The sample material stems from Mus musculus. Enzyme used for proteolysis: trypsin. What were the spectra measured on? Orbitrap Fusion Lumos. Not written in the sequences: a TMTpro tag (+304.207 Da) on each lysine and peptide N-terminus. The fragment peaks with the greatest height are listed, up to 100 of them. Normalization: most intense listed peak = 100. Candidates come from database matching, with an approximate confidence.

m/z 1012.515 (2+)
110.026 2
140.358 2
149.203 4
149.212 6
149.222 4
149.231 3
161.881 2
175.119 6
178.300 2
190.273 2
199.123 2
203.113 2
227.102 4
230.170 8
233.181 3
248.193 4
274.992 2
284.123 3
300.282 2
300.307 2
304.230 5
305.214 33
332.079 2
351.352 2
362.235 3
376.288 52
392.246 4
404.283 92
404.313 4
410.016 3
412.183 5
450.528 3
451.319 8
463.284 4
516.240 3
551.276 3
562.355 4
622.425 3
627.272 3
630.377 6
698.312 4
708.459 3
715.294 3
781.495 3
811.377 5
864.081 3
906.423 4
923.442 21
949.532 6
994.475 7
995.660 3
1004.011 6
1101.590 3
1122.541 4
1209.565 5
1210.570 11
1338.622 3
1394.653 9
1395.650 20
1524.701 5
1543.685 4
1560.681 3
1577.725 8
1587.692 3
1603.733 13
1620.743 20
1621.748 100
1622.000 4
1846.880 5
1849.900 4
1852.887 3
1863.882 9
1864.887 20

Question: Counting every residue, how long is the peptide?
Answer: Peptide length = 17 residues.

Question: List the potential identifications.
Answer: VPEGQSQAPSSTSTSTR [very high, 99%]

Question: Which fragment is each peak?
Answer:
mz,ion
175.119,y1
227.102,internal PE
284.123,internal PEG
305.214,tag ion
376.288,a1
404.283,b1
412.183,internal PEGQ
551.276,y5
627.272,internal PEGQSQ
630.377,b3
906.423,y9-NH3
923.442,y9
994.475,y10
1004.011,parent-NH3++
1101.590,b8
1122.541,y11
1209.565,y12
1394.653,y14
1603.733,y16-NH3
1620.743,y16
1849.900,b16

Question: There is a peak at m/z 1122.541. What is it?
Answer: Peak at m/z 1122.541, assigned y11: the last 11 residues (QAPSSTSTSTR), charge 1+.